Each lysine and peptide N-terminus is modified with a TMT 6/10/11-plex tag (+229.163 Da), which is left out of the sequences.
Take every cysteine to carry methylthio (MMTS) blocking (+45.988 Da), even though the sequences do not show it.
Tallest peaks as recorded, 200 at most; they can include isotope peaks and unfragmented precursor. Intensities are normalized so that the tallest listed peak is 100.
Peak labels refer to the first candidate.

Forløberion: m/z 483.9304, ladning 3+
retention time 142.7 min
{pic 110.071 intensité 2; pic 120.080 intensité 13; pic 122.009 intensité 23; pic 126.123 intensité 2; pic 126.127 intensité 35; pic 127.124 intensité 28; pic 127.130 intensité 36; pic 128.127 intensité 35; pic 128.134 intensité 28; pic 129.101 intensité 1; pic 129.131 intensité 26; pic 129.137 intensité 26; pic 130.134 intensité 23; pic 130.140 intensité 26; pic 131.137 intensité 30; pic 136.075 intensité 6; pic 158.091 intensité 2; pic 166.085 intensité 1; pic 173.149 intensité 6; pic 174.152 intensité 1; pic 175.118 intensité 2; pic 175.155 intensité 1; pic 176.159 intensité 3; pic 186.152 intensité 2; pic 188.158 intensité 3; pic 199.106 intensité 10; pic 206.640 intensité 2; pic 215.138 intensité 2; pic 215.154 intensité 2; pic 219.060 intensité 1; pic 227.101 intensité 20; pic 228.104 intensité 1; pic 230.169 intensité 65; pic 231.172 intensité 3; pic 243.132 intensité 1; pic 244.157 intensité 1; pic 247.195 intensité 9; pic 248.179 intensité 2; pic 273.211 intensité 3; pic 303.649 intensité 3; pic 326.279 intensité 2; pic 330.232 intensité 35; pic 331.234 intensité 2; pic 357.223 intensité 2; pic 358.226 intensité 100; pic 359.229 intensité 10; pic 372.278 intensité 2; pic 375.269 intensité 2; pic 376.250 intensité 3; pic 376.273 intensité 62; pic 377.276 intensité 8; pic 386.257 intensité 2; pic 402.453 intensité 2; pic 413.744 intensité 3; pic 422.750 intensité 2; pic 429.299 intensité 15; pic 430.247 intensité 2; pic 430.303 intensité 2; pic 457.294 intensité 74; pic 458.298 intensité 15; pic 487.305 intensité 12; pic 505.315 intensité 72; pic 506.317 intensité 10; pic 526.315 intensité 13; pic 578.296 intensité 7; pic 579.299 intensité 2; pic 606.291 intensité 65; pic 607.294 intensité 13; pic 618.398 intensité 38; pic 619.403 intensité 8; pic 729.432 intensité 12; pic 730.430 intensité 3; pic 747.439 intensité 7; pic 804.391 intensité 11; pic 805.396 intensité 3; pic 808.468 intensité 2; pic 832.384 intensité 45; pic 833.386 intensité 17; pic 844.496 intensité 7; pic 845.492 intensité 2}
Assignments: b1 358.23 | b2 457.29 | y2 505.32 | tag ion 230.17 | b3 606.29 | y1 376.27 | b5 832.38 | y3 618.40 | reporter ion 127.13 | reporter ion 128.13 | reporter ion 126.13 | a1 330.23 | reporter ion 131.14 | reporter ion 128.13 | reporter ion 127.12 | reporter ion 129.14 | reporter ion 129.13 | reporter ion 130.14 | reporter ion 130.13 | internal-PE 227.10 | b5 13C 833.39 | b2 13C 458.30 | a2 429.30 | b3 13C 607.29 | y4-H2O 729.43 | y2-H2O 487.31 | a5 804.39 | y2 13C 506.32 | b1 13C 359.23 | internal-PE-CO 199.11 | y3 13C 619.40 | y1 13C 377.28 | y4 747.44 | a3 578.30 | y5 844.50 | y5-H2O 2+ 413.74 | tag ion 13C 231.17 | y4-H2O 13C 730.43 | a5 13C 805.40 | y5 2+ 422.75 | y5 13C 845.49 | internal-EL-CO 215.14 | a1 13C 331.23 | a3 13C 579.30 | a2 13C 430.30 | reporter ion 126.12 | internal-PE 13C 228.10 | internal-EL 243.13 | y2-H2O 2+ 244.16
Best candidate: QVCPELEK (prob. 0.99)
PTMs: only the fixed ones
Molecular formula: C57[13C]8H110N12[15N]2O18S2
Calculated mass: 1448.7773 Da
Precursor error: -5.5 ppm
Intensity explained: 90%
Bond coverage: 7 of 7
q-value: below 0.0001
Observed mass: 1448.769 Da
Order not fixed by the main ion series: none

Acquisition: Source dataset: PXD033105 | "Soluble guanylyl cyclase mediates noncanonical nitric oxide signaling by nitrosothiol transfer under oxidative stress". Species listed for the study: Mus musculus and Rattus norvegicus. Enzyme used for proteolysis: trypsin. MS/MS acquired on Q Exactive HF.